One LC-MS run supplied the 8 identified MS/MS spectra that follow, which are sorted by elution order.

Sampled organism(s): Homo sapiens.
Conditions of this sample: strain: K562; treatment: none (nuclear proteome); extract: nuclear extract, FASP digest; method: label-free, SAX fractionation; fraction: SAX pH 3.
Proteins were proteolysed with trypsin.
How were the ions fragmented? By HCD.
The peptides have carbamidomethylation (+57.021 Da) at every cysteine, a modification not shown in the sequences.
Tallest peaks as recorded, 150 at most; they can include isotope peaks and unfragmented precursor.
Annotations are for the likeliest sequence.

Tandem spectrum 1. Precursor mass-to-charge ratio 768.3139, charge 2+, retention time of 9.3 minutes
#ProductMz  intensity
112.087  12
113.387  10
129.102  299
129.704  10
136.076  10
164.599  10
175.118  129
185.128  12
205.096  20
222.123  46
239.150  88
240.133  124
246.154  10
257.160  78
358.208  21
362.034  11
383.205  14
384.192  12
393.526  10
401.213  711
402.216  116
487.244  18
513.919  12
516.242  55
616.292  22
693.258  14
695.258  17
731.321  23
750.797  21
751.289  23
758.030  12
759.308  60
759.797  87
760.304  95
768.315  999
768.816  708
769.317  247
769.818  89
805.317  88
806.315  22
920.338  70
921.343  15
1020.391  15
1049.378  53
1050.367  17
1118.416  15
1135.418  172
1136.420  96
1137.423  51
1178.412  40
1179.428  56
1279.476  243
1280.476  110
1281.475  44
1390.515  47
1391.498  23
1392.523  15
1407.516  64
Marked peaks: y1 (175.118); y3 (401.213); y4 (516.242); y6 (805.317); y7 (920.338); y8 (1049.378); y9 (1178.412); y10 (1279.476); y11 (1407.516); b2 (257.160); b3 (358.208); b4 (487.244); b5 (616.292); b6 (731.321); b8 (1020.391); b9 (1135.418); y3-H2O (383.205); y3-NH3 (384.192); y11-NH3 (1390.515); y11-H2O 2+ (695.258); b2-H2O (239.150); b2-NH3 (240.133); parent-H2O 2+ (759.308); parent-NH3 2+ (759.797); parent 2+ (768.315); imm. R-NH3 (112.087); y3 isotope (402.216); parent-NH3 2+ isotope (760.304); parent 2+ isotope (768.816); parent 2+ 2nd isotope (769.317); parent 2+ 3rd isotope (769.818); y6 isotope (806.315); y7 isotope (921.343); b9 isotope (1136.420); b9 2nd isotope (1137.423); y10 isotope (1280.476); y10 2nd isotope (1281.475)
Likeliest peptide: KQTEEDCEDPER
ID confidence: 99%
Other possibilities: none found
Modified residues: only the fixed ones
Source protein: Nuclear exosome regulator NRDE2 (NRDE2, Q9H7Z3)
Protein positions: 602-613
Organism: Homo sapiens

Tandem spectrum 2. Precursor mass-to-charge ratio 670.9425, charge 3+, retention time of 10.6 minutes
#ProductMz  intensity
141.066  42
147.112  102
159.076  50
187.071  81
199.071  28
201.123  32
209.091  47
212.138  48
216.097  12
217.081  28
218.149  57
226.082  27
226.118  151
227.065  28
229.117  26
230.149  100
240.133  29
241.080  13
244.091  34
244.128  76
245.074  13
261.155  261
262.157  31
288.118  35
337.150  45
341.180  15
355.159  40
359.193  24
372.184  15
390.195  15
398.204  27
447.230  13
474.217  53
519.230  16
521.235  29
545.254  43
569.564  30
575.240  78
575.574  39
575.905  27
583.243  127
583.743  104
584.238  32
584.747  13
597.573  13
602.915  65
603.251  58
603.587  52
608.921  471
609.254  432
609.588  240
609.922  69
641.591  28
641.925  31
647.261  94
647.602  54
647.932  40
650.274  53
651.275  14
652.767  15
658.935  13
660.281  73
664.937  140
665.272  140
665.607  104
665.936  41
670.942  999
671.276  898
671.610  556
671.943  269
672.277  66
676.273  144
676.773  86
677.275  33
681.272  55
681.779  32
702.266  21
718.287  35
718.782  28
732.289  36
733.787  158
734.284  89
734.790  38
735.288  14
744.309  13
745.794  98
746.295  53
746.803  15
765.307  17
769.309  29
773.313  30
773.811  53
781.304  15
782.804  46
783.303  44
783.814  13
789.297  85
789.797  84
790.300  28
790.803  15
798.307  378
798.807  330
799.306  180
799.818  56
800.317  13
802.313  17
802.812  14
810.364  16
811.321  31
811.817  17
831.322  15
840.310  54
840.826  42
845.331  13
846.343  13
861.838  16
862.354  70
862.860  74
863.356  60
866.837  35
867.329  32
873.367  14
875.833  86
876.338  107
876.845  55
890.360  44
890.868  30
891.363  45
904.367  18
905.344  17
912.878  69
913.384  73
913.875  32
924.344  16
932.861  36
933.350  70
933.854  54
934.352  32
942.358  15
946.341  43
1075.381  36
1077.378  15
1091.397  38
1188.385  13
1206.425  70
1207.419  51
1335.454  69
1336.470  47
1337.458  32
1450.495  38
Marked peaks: y1 (147.112); y2 (261.155); y3 (390.195); y4 (521.235); y5 (650.274); y6 (765.307); y9 2+ (583.243); y11 2+ (676.273); y12 2+ (733.787); y13 2+ (798.307); y14 2+ (862.354); y14 3+ (575.240); y15 2+ (912.878); y15 3+ (608.921); y16 3+ (647.261); b2 (187.071); b3 (288.118); b5 (545.254); b6 (660.281); b8 (846.343); b12 2+ (681.272); b13 2+ (745.794); b14 2+ (811.321); b15 2+ (875.833); b16 2+ (932.861); y2-NH3 (244.128); y3-H2O (372.184); y13-H2O 2+ (789.297); y15-NH3 2+ (904.367); b4-H2O (398.204); b14-H2O 2+ (802.313); b15-H2O 2+ (866.837); b16-NH3 2+ (924.344); a2 (159.076); parent-H2O 3+ (664.937); parent 3+ (670.942); internal DT-H2O (199.071); internal TK-H2O (212.138); internal EN-CO (216.097); internal DT (217.081); internal EN-H2O (226.082); internal ED-H2O (227.065); internal TK (230.149); internal EN (244.091); internal ED (245.074); internal TKE-H2O (341.180); internal TKE (359.193); internal DTKE (474.217); y2 isotope (262.157); y14 3+ isotope (575.574); y14 3+ 2nd isotope (575.905); y9 2+ isotope (583.743); y15 3+ isotope (609.254); y15 3+ 2nd isotope (609.588); y15 3+ 3rd isotope (609.922); y5 isotope (651.275); parent-H2O 3+ isotope (665.272); parent-H2O 3+ 2nd isotope (665.607); parent-H2O 3+ 3rd isotope (665.936); parent 3+ isotope (671.276); parent 3+ 2nd isotope (671.610); parent 3+ 3rd isotope (671.943); y11 2+ isotope (676.773); y11 2+ 2nd isotope (677.275); b12 2+ isotope (681.779); y12 2+ isotope (734.284); y12 2+ 2nd isotope (734.790); y12 2+ 3rd isotope (735.288); b13 2+ isotope (746.295); b13 2+ 2nd isotope (746.803); y13-H2O 2+ isotope (789.797); y13-H2O 2+ 2nd isotope (790.300); y13-H2O 2+ 3rd isotope (790.803); y13 2+ isotope (798.807); y13 2+ 2nd isotope (799.306); b14-H2O 2+ isotope (802.812); b14 2+ isotope (811.817); y14 2+ isotope (862.860); y14 2+ 2nd isotope (863.356); b15 2+ isotope (876.338); b15 2+ 2nd isotope (876.845); y15 2+ isotope (913.384)
Likeliest peptide: ADTKEDGEERDDEMENK
ID confidence: 99%
Other possibilities: none found
Modified residues: none
Source protein: Lethal(3)malignant brain tumor-like protein 3 (L3MBTL3, Q96JM7)
Protein positions: 181-197
Organism: Homo sapiens

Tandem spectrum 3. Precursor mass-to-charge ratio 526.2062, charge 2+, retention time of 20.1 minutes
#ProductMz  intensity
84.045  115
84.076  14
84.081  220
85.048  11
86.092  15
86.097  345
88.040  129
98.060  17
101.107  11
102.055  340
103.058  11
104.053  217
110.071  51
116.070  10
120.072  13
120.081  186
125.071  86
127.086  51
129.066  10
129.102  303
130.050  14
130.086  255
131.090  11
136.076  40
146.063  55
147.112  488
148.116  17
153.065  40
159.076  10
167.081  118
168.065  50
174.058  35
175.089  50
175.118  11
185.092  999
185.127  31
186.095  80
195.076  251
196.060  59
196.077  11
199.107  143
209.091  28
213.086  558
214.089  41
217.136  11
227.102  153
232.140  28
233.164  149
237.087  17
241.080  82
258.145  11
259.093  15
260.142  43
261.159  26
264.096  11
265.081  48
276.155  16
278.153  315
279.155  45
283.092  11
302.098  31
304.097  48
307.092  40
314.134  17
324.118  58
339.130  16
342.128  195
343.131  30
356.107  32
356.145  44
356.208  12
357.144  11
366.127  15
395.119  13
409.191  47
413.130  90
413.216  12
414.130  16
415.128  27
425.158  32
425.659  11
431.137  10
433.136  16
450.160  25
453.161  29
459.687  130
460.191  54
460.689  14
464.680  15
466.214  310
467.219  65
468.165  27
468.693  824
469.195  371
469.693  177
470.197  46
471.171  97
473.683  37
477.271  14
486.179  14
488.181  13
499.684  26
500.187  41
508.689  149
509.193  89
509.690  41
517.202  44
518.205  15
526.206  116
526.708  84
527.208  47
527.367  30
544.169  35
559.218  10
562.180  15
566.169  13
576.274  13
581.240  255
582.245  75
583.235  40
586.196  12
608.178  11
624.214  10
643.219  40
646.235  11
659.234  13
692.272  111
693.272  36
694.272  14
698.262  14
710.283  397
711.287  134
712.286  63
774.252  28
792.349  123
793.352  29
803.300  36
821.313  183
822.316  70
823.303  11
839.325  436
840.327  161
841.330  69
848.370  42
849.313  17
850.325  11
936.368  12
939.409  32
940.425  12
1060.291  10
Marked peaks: y1 (147.112); y2 (278.153); y3 (409.191); y4 (466.214); y5 (581.240); y6 (710.283); y7 (839.325); y8 2+ (468.693); b2 (213.086); b3 (342.128); b4 (471.171); b5 (586.196); b6 (643.219); b7 (774.252); y1-H2O (129.102); y1-NH3 (130.086); y2-H2O (260.142); y6-H2O (692.272); y7-H2O (821.313); y8-H2O 2+ (459.687); b2-H2O (195.076); b3-H2O (324.118); b4-H2O (453.161); a1 (88.040); a2 (185.092); a3 (314.134); parent-H2O 2+ (517.202); parent 2+ (526.206); internal PE-CO (199.107); internal PE-H2O (209.091); internal PE (227.102); internal EE-H2O (241.080); internal EE (259.093); internal EDG (302.098); internal DGM (304.097); internal PEE (356.145); internal EEDG (431.137); internal EDGM (433.136); internal PEEDGM (659.234); imm. E-H2O (84.045); imm. K-NH3 (84.081); imm. K (101.107); imm. E (102.055); imm. M (104.053); imm. E-H2O isotope (85.048); imm. E isotope (103.058); y1-NH3 isotope (131.090); y1 isotope (148.116); a2 isotope (186.095); b2-H2O isotope (196.077); b2 isotope (214.089); y2 isotope (279.155); b3 isotope (343.131); internal PEE isotope (357.144); y8-H2O 2+ isotope (460.191); y8-H2O 2+ 2nd isotope (460.689); y4 isotope (467.219); y8 2+ isotope (469.195); y8 2+ 2nd isotope (469.693); y8 2+ 3rd isotope (470.197); parent 2+ isotope (526.708); parent 2+ 2nd isotope (527.208); y5 isotope (582.245); y6-H2O isotope (693.272); y6-H2O 2nd isotope (694.272); y6 isotope (711.287); y6 2nd isotope (712.286); y7-H2O isotope (822.316); y7 isotope (840.327); y7 2nd isotope (841.330)
Likeliest peptide: DPEEDGMMK
ID confidence: 99%
Other possibilities: none found
Modified residues: none
Source protein: Cohesin subunit SA-2 (STAG2, Q8N3U4)
Protein positions: 441-449
Organism: Homo sapiens

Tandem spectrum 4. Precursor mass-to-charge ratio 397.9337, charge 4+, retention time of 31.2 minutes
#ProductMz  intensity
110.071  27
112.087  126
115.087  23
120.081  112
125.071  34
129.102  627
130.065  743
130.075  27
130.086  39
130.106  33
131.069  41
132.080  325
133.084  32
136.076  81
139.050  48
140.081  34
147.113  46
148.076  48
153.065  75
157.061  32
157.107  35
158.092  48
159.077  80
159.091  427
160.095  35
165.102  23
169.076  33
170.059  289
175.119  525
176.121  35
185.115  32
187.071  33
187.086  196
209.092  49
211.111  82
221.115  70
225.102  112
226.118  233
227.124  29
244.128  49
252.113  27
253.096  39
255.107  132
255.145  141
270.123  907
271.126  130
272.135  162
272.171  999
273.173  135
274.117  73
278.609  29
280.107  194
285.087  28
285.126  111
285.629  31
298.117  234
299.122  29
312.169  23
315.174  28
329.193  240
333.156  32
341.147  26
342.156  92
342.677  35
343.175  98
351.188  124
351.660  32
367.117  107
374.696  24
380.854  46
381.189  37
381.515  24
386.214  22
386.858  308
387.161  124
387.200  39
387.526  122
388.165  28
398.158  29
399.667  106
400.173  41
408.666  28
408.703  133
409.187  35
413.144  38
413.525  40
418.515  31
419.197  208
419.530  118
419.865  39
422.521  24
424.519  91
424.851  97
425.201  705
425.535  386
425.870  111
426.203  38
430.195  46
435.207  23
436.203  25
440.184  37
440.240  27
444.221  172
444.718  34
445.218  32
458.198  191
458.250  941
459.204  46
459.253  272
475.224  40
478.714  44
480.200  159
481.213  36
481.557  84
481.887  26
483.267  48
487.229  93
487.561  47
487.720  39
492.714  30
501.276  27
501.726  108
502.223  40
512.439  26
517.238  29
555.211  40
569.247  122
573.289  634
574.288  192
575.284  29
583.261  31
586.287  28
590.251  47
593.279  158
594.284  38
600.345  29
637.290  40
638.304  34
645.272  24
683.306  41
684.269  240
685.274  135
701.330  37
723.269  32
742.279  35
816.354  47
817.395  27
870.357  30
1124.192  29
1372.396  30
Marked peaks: y1 (175.119); y2 (272.171); y3 (458.250); y5 2+ (351.188); y6 2+ (408.703); y7 2+ (444.221); y9 3+ (386.858); y10 2+ (637.290); y10 3+ (425.201); y11 3+ (487.229); b6 2+ (387.161); y1-H2O (157.107); y1-NH3 (158.092); y2-NH3 (255.145); y3-H2O (440.240); y3-NH3 2+ (221.115); y5-NH3 2+ (342.677); b2-H2O (298.117); b3-H2O (413.144); b4-H2O (569.247); b4-H2O 2+ (285.126); b5-H2O (684.269); internal DA-CO (159.077); internal DA (187.071); internal DK (244.128); internal DR (272.135); internal DRDA (458.198); imm. R-NH3 (112.087); imm. W (159.091); imm. W isotope (160.095); y1 isotope (176.121); y2 isotope (273.173); b4-H2O 2+ isotope (285.629); b2-H2O isotope (299.122); y10 3+ isotope (425.535); y10 3+ 2nd isotope (425.870); y10 3+ 3rd isotope (426.203); y7 2+ isotope (444.718); y7 2+ 2nd isotope (445.218); internal DRDA isotope (459.204); y3 isotope (459.253); y11 3+ isotope (487.561); b5-H2O isotope (685.274)
Likeliest peptide: EWDRDADKDWPR
ID confidence: 99%
Other possibilities: none found
Modified residues: none
Source protein: Zinc finger CCCH domain-containing protein 13 (ZC3H13, Q5T200)
Protein positions: 1322-1333
Organism: Homo sapiens

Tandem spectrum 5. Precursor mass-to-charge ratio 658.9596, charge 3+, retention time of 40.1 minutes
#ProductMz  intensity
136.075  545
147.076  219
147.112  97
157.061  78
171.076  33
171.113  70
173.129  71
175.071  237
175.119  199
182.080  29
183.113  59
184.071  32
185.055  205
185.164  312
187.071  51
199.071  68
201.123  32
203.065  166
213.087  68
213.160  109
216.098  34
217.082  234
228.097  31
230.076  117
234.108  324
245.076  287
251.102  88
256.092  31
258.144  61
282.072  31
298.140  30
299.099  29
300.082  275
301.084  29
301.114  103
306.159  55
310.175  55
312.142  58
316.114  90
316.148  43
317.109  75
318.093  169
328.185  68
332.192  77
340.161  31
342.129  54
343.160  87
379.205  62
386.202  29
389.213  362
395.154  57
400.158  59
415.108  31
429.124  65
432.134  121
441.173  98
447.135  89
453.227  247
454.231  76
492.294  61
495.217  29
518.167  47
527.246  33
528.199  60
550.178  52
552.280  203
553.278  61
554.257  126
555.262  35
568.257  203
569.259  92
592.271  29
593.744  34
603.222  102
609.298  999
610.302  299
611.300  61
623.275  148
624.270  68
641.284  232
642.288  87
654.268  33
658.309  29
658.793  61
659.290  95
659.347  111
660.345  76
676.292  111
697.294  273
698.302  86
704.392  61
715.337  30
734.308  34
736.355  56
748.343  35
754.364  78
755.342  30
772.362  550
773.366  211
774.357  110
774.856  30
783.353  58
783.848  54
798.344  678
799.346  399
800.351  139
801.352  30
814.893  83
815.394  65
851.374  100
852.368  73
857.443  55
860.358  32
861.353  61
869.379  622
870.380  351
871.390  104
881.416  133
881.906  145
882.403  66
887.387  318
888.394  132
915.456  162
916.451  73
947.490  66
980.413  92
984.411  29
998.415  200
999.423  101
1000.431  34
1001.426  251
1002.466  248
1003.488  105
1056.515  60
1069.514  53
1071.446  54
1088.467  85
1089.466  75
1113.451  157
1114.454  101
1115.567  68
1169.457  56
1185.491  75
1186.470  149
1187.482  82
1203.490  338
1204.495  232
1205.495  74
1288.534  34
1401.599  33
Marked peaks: y1 (147.112); y3 (332.192); y4 (389.213); y5 (552.280); y6 (609.298); y7 (772.362); y8 (887.387); y9 (1001.426); b2 (171.113); b4 (343.160); y2-NH3 (258.144); y6-NH3 (592.271); y7-NH3 (755.342); y8-H2O (869.379); y9-NH3 (984.411); b7-H2O (554.257); b8-H2O (641.284); b9-H2O (754.364); b12-NH3 (1071.446); b13-H2O (1185.491); b13-NH3 (1186.470); internal GGD (230.076); internal SLN(+0.98)-H2O (298.140); internal N(+0.98)SN-H2O (299.099); internal GGDA (301.114); internal SLN(+0.98) (316.148); internal N(+0.98)SN (317.109); internal N(+0.98)SND (432.134); internal YGYG (441.173); imm. Y (136.075); y5 isotope (553.278); b7-H2O isotope (555.262); y6 isotope (610.302); y6 2nd isotope (611.300); b8-H2O isotope (642.288); y7 isotope (773.366); y8-H2O isotope (870.380); y8-H2O 2nd isotope (871.390); y8 isotope (888.394); b13-NH3 isotope (1187.482)
Likeliest peptide: IGGDAGTSLN(+0.98)SNDYGYGGQK
ID confidence: 98%
Other possibilities: none found
Modified residues: deamidation on N10
Source protein: Far upstream element-binding protein 1 (FUBP1, Q96AE4)
Protein positions: 45-64
Organism: Homo sapiens

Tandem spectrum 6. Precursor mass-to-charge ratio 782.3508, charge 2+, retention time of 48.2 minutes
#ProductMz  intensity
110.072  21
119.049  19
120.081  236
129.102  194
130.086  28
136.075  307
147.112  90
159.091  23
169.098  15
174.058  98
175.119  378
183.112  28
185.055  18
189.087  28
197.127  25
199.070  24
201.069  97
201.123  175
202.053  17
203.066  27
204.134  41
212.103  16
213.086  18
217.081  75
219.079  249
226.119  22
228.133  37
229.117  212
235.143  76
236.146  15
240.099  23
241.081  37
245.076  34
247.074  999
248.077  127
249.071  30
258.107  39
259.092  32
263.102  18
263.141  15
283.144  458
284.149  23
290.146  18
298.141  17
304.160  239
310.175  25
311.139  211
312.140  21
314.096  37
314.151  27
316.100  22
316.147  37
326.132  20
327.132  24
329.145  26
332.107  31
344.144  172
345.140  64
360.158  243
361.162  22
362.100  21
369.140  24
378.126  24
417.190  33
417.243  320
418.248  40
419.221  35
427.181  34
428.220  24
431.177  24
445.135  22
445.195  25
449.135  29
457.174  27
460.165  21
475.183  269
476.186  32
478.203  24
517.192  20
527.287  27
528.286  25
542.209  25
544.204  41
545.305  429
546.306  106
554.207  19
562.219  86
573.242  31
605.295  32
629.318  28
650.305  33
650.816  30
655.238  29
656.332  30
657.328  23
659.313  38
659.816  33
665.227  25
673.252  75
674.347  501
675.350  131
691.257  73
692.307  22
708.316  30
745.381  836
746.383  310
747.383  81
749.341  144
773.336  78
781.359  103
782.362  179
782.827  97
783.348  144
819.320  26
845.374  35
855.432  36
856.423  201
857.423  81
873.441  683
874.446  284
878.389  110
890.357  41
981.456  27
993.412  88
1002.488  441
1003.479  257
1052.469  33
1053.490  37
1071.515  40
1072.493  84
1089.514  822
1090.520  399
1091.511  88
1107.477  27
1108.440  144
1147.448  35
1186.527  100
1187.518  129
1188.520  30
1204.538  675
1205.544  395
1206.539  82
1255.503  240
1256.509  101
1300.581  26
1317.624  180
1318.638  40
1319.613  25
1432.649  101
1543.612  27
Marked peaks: y1 (175.119); y2 (304.160); y3 (417.243); y4 (545.305); y5 (674.347); y6 (745.381); y7 (873.441); y8 (1002.488); y9 (1089.514); y10 (1204.538); y11 (1317.624); y11 2+ (659.313); y12 (1432.649); b2 (247.074); b3 (360.158); b4 (475.183); b5 (562.219); b6 (691.257); b7 (819.320); b8 (890.357); b10 (1147.448); y4-H2O (527.287); y5-H2O (656.332); y5-NH3 (657.328); y7-H2O (855.432); y7-NH3 (856.423); y7-H2O 2+ (428.220); y9-H2O (1071.515); y9-NH3 (1072.493); y10-H2O (1186.527); y10-NH3 (1187.518); y11-NH3 (1300.581); y11-H2O 2+ (650.305); y12-NH3 2+ (708.316); b4-H2O (457.174); b5-H2O (544.204); b6-H2O (673.252); a2 (219.079); parent-H2O 2+ (773.336); internal N(+0.98)S-H2O (185.055); internal SE-CO (189.087); internal SE-H2O (199.070); internal DL-CO (201.123); internal N(+0.98)S (203.066); internal SE (217.081); internal DL (229.117); internal EQ-H2O (240.099); internal EQ (258.107); internal LN(+0.98)S-H2O (298.141); internal N(+0.98)SE-H2O (314.096); internal LN(+0.98)S (316.147); internal EQA (329.145); internal N(+0.98)SE (332.107); internal DLN(+0.98) (344.144); internal SEQ (345.140); internal DLN(+0.98)S (431.177); internal LN(+0.98)SE (445.195); internal N(+0.98)SEQ (460.165); b2 isotope (248.077); b3 isotope (361.162); y3 isotope (418.248); b4 isotope (476.186); y4 isotope (546.306); y11 2+ isotope (659.816); y5 isotope (675.350); y6 isotope (746.383); y6 2nd isotope (747.383); y7-NH3 isotope (857.423); y7 isotope (874.446); y9 isotope (1090.520); y10-NH3 isotope (1188.520); y10 isotope (1205.544); y10 2nd isotope (1206.539); y11 isotope (1318.638)
Likeliest peptide: MDLN(+0.98)SEQAEQLER
ID confidence: 99%
Other possibilities: none found
Modified residues: deamidation on N4
Source protein: Protein FAM98B (FAM98B, Q52LJ0)
Protein positions: 197-209
Organism: Homo sapiens

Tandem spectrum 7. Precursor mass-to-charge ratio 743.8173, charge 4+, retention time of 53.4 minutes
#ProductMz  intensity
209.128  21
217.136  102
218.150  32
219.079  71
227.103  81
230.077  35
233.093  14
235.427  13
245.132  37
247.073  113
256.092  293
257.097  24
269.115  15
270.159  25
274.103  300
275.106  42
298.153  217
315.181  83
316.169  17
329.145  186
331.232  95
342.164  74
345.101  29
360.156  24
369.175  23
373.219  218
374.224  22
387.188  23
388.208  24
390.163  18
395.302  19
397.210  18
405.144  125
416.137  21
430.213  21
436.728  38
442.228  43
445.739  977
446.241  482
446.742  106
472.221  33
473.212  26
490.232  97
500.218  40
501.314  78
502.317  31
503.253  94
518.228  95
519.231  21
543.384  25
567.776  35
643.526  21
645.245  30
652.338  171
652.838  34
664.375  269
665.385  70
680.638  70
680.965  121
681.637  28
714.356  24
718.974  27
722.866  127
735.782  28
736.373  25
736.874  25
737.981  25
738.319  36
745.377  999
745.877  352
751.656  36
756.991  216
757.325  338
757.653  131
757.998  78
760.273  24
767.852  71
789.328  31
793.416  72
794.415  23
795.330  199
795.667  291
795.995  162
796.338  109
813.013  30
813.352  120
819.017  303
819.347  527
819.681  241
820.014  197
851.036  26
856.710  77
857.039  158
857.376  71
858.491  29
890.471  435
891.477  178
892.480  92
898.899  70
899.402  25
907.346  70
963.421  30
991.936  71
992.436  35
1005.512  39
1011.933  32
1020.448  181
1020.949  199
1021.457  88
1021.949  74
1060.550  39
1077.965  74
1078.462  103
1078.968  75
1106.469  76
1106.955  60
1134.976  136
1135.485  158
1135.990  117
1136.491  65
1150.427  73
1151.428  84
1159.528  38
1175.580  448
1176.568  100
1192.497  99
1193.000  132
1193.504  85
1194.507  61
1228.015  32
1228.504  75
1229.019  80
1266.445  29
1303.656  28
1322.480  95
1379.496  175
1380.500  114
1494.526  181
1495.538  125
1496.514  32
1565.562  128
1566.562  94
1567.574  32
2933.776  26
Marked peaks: y3 (373.219); y4 (501.314); y5 (664.375); y6 (793.416); y6 2+ (397.210); y7 (890.471); y7 2+ (445.739); y8 (1005.512); y8 2+ (503.253); y9 2+ (567.776); y12 2+ (767.852); y14 2+ (898.899); y15 2+ (963.421); y16 2+ (991.936); y17 2+ (1020.448); y17 3+ (680.638); y18 2+ (1077.965); y18 3+ (718.974); y19 2+ (1106.469); y19 3+ (737.981); y20 2+ (1134.976); y20 3+ (756.991); y21 2+ (1192.497); y21 3+ (795.330); y22 2+ (1228.015); y22 3+ (819.017); y23 3+ (856.710); b3 (274.103); b4 (405.144); b5 (518.228); y6-H2O 2+ (388.208); y7-H2O 2+ (436.728); y17-NH3 2+ (1011.933); b3-H2O (256.092); b5-H2O (500.218); a5 (490.232); internal ML-CO (217.136); internal DM-CO (219.079); internal PE (227.103); internal DGG (230.077); internal ML (245.132); internal DM (247.073); internal MLA (316.169); internal DGGD (345.101); internal DML (360.156); internal PEY (390.163); b3-H2O isotope (257.097); b3 isotope (275.106); y3 isotope (374.224); y7 2+ isotope (446.241); y7 2+ 2nd isotope (446.742); y4 isotope (502.317); b5 isotope (519.231); y5 isotope (665.385); y19 3+ isotope (738.319); y20 3+ isotope (757.325); y20 3+ 2nd isotope (757.653); y6 isotope (794.415); y21 3+ isotope (795.667); y21 3+ 2nd isotope (795.995); y22 3+ isotope (819.347); y22 3+ 2nd isotope (819.681); y22 3+ 3rd isotope (820.014); y23 3+ isotope (857.039); y23 3+ 2nd isotope (857.376); y7 isotope (891.477); y7 2nd isotope (892.480); y14 2+ isotope (899.402); y16 2+ isotope (992.436); y17 2+ isotope (1020.949); y17 2+ 2nd isotope (1021.457); y18 2+ isotope (1078.462); y18 2+ 2nd isotope (1078.968); y20 2+ isotope (1135.485); y20 2+ 2nd isotope (1135.990); y20 2+ 3rd isotope (1136.491); y21 2+ isotope (1193.000); y21 2+ 2nd isotope (1193.504)
Likeliest peptide: GTDMLADGGDGGEFDREDEDPEYKPTR
ID confidence: 99%
Other possibilities: none found
Modified residues: none
Source protein: Chromodomain-helicase-DNA-binding protein 7 (CHD7, Q9P2D1)
Protein positions: 1835-1861
Organism: Homo sapiens

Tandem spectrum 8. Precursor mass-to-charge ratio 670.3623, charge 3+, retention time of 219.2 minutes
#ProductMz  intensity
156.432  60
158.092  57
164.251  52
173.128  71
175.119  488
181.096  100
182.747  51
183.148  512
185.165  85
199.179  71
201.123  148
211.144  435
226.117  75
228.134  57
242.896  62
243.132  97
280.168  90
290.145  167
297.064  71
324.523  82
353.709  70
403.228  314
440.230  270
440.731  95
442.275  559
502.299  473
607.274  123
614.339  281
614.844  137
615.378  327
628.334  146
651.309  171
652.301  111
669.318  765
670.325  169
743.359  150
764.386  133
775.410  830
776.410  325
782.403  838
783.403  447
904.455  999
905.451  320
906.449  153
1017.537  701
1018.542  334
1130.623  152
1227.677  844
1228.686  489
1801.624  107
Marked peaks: y1 (175.119); y2 (290.145); y3 (403.228); y4 (502.299); y5 (615.378); y6 (775.410); y7 (904.455); y8 (1017.537); y9 (1130.623); y10 (1227.677); y10 2+ (614.339); b7 (782.403); y1-NH3 (158.092); b6-H2O (651.309); b7-H2O (764.386); internal TV-CO (173.128); internal LP-CO (183.148); internal TV (201.123); internal LP (211.144); internal LE (243.132); y10 2+ isotope (614.844); y6 isotope (776.410); b7 isotope (783.403); y7 isotope (905.451); y7 2nd isotope (906.449); y8 isotope (1018.542); y10 isotope (1228.686)
Likeliest peptide: QQDPTVLPLLECIVLDR
ID confidence: 99%
Other possibilities: none found
Modified residues: only the fixed ones
Source protein: F-box/LRR-repeat protein 12 (FBXL12, Q9NXK8)
Protein positions: 144-160
Organism: Homo sapiens